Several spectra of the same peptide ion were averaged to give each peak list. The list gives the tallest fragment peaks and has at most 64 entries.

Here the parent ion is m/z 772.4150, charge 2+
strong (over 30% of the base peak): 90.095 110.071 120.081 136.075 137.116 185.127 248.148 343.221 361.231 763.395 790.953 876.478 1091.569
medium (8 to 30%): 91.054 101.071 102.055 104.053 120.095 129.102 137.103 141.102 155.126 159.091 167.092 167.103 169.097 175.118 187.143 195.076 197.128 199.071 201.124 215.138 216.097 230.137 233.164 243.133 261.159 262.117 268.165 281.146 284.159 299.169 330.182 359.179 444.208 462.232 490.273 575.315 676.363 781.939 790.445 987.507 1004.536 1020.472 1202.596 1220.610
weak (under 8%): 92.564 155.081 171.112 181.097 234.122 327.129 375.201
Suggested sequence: QK[Dehydrated]LESQISTLYGGR[Dehydrated] (confidence 55%); alternatively TLTKAVAEAYYASR (confidence 5%)
Peak annotations (top candidate):
  101.071 a1
  102.055 E immonium
  136.075 Y immonium
  359.179 y7-18^2
  490.273 b9-18^2
  763.395 p-18^2

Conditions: Source organism: Escherichia coli. Peptides were fragmented with HCD.